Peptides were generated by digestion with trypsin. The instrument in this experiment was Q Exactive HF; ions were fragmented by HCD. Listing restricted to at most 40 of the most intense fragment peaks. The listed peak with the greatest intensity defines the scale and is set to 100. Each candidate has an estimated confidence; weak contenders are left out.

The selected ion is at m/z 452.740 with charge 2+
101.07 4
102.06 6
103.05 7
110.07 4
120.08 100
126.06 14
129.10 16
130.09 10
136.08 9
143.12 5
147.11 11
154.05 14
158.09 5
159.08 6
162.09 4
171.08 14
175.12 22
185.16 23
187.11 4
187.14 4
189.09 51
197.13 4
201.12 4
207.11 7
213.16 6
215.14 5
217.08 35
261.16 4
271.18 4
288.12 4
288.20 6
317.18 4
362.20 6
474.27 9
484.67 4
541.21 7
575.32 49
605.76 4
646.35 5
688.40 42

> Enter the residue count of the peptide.
Peptide length = 7 residues.

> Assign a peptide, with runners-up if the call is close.
SEITE[Carbamidomethyl]LR, 90%

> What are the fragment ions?
189.09 = a2, 575.32 = y4, 688.40 = y5, 217.08 = b2, 175.12 = y1, 474.27 = y3, 288.20 = y2, 102.06 = imm(E), 215.14 = internal IT, 158.09 = y1-NH3, 288.12 = internal TE[Carbamidomethyl], 187.14 = internal IT-CO, 271.18 = y2-NH3, 197.13 = internal IT-H2O